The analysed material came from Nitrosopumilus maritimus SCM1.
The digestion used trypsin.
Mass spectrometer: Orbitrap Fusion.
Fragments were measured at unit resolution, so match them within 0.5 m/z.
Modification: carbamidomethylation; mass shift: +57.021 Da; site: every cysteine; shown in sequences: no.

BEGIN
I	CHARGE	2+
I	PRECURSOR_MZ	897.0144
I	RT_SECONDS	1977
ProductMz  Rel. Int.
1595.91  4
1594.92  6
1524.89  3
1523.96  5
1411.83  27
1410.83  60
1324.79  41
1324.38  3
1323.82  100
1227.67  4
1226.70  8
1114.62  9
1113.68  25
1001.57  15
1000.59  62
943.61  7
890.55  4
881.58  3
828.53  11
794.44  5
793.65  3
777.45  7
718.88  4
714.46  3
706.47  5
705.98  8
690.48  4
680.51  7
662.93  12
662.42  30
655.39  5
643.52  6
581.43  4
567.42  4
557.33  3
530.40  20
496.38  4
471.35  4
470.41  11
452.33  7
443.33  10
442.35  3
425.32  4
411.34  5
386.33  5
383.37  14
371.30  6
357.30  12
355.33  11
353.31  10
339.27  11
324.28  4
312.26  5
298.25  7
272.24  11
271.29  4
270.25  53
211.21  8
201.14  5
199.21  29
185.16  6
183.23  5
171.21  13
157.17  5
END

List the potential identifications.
{"VVAISPLIGDNAISGPAAK": 0.99}

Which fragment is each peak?
a2 171.21
b2 199.21
y2-NH3 201.14
b3 270.25
y3-NH3 272.24
a4 355.33
b4 383.37
y4 386.33
y5-H2O 425.32
a5 442.35
y5 443.33
b5-H2O 452.33
b5 470.41
b5 13C 471.35
y6 530.40
y12(2+) 557.33
b6 567.42
y7 643.52
b7-H2O or y14(2+) 662.42
b7 680.51
y15(2+) 705.98
y8 714.46
b8 793.65
y9 828.53
y10 943.61
y11 1000.59
y11 13C 1001.57
y12 1113.68
y12 13C 1114.62
y13 1226.70
y13 13C 1227.67
y14 1323.82
y15 1410.83
y15 13C 1411.83
y16 1523.96
y16 13C 1524.89
y17 1594.92
y17 13C 1595.91